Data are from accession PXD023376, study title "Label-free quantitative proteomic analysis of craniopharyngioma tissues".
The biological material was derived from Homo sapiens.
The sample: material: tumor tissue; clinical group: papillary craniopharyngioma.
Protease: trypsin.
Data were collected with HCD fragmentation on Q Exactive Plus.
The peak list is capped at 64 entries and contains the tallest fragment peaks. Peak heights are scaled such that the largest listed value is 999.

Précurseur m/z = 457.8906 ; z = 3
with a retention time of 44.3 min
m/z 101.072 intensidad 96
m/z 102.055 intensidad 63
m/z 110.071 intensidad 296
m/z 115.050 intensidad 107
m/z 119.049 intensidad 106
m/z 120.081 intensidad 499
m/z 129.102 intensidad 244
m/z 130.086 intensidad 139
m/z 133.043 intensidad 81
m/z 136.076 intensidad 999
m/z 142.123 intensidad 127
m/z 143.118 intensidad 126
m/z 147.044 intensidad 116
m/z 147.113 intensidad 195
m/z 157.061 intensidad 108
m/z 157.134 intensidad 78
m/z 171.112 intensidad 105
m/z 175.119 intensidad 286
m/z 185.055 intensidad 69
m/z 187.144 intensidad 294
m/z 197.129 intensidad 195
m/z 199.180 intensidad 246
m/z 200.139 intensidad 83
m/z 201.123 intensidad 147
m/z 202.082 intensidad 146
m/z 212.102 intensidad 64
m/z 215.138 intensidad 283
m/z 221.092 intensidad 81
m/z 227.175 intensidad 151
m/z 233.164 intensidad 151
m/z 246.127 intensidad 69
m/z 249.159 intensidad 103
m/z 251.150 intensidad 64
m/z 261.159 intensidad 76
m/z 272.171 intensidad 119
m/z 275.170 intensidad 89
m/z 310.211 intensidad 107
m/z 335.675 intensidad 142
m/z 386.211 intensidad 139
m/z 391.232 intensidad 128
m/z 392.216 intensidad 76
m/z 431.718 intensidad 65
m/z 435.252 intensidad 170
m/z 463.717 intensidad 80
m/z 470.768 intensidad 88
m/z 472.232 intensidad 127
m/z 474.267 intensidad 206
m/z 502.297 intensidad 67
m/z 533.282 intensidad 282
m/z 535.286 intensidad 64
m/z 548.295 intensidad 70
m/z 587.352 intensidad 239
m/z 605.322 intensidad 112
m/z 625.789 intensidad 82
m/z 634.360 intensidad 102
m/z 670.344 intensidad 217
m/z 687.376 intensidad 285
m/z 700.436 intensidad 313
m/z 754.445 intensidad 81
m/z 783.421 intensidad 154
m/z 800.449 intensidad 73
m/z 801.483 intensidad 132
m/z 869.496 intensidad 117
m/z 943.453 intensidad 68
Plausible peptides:
1) SNNLC(cam)LHFNPR [99%]
Modifications: carbamidomethylation on C5
Chemical formula: C58H90N20O17S
Calculated monoisotopic mass: 1370.6514 Da
Mass error: -1.0 ppm
Cleavages seen: 8 of 10
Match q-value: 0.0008
Source protein: Galectin-1 (LGALS1, P09382)
Protein positions: 39-49
Organism: Homo sapiens
Measured neutral mass: 1370.650 Da
Cleavage: one end was not made by the enzyme
Ion assignments:
m/z 101.072 intensidad 96 = unknown
m/z 102.055 intensidad 63 = unknown
m/z 110.071 intensidad 296 = H immonium
m/z 115.050 intensidad 107 = unknown
m/z 119.049 intensidad 106 = unknown
m/z 120.081 intensidad 499 = F immonium
m/z 129.102 intensidad 244 = unknown
m/z 130.086 intensidad 139 = unknown
m/z 133.043 intensidad 81 = C(cam) immonium
m/z 136.076 intensidad 999 = unknown
m/z 142.123 intensidad 127 = unknown
m/z 143.118 intensidad 126 = unknown
m/z 147.044 intensidad 116 = unknown
m/z 147.113 intensidad 195 = unknown
m/z 157.061 intensidad 108 = unknown
m/z 157.134 intensidad 78 = unknown
m/z 171.112 intensidad 105 = unknown
m/z 175.119 intensidad 286 = y1
m/z 185.055 intensidad 69 = b2-NH3
m/z 187.144 intensidad 294 = unknown
m/z 197.129 intensidad 195 = unknown
m/z 199.180 intensidad 246 = unknown
m/z 200.139 intensidad 83 = unknown
m/z 201.123 intensidad 147 = unknown
m/z 202.082 intensidad 146 = b2
m/z 212.102 intensidad 64 = unknown
m/z 215.138 intensidad 283 = unknown
m/z 221.092 intensidad 81 = unknown
m/z 227.175 intensidad 151 = unknown
m/z 233.164 intensidad 151 = unknown
m/z 246.127 intensidad 69 = unknown
m/z 249.159 intensidad 103 = unknown
m/z 251.150 intensidad 64 = unknown
m/z 261.159 intensidad 76 = unknown
m/z 272.171 intensidad 119 = y2
m/z 275.170 intensidad 89 = unknown
m/z 310.211 intensidad 107 = unknown
m/z 335.675 intensidad 142 = y5^2
m/z 386.211 intensidad 139 = y3
m/z 391.232 intensidad 128 = unknown
m/z 392.216 intensidad 76 = y6^2
m/z 431.718 intensidad 65 = unknown
m/z 435.252 intensidad 170 = unknown
m/z 463.717 intensidad 80 = y7-NH3^2
m/z 470.768 intensidad 88 = unknown
m/z 472.232 intensidad 127 = y7^2
m/z 474.267 intensidad 206 = unknown
m/z 502.297 intensidad 67 = unknown
m/z 533.282 intensidad 282 = y4
m/z 535.286 intensidad 64 = unknown
m/z 548.295 intensidad 70 = unknown
m/z 587.352 intensidad 239 = unknown
m/z 605.322 intensidad 112 = unknown
m/z 625.789 intensidad 82 = unknown
m/z 634.360 intensidad 102 = unknown
m/z 670.344 intensidad 217 = y5
m/z 687.376 intensidad 285 = unknown
m/z 700.436 intensidad 313 = unknown
m/z 754.445 intensidad 81 = unknown
m/z 783.421 intensidad 154 = y6
m/z 800.449 intensidad 73 = unknown
m/z 801.483 intensidad 132 = unknown
m/z 869.496 intensidad 117 = unknown
m/z 943.453 intensidad 68 = y7